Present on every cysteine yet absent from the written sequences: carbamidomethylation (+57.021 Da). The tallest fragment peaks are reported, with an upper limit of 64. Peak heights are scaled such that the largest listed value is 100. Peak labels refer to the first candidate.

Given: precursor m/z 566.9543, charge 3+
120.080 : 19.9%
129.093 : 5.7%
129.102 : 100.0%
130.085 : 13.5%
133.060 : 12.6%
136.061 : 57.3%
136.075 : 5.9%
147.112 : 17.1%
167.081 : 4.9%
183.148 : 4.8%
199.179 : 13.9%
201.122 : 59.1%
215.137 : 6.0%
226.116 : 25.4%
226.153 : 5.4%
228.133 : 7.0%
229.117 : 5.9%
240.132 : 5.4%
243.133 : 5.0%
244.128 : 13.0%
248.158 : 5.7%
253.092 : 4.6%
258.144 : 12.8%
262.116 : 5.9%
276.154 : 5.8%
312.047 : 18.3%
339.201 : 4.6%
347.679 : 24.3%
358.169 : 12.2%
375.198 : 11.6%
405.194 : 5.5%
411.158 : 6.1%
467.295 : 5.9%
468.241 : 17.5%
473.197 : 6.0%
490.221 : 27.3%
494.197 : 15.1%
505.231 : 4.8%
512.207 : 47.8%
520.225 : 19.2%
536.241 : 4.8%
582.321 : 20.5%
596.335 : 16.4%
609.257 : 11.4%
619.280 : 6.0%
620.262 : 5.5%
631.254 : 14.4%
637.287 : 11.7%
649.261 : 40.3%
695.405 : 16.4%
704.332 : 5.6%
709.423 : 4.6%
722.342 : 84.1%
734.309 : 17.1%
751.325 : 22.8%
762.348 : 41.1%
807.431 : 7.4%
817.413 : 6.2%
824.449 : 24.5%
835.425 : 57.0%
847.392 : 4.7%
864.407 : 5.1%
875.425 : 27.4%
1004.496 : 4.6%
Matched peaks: 722.342 (b7); 835.425 (b8); 512.207 (b5); 490.221 (y4); 751.325 (y6); 120.080 (immonium F); 734.309 (y6-NH3); 494.197 (b5-H2O); 133.060 (y1); 358.169 (y3-NH3); 637.287 (y5); 375.198 (y3); 609.257 (b6); 807.431 (a8); 817.413 (b8-H2O); 411.158 (internal TGHD); 619.280 (y5-H2O); 473.197 (y4-NH3); 704.332 (b7-H2O); 620.262 (y5-NH3); 864.407 (y7); 847.392 (y7-NH3)
Leading candidate: TTGHDPIILNFDKNN (confidence 99%)
Molecular formula: C74H115N21O25; Theoretical neutral mass: 1697.8373 Da; Error: +2.2 ppm; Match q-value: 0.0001; From protein: PrdX deacylase domain-containing protein 1 (LOC718926, F6QKH0); Position in protein: 233-247; Protein's organism: Macaca mulatta; Observed mass: 1697.841 Da

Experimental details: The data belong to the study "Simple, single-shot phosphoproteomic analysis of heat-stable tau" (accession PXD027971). Species in the dataset: Macaca mulatta and Rattus norvegicus. Conditions of this sample: material: dorsolateral prefrontal cortex; time: 28.6 years of age; age group: aged; extract: heat-stable fraction, TiO2 phosphopeptide enrichment. Enzyme used for proteolysis: trypsin. MS used: Q Exactive.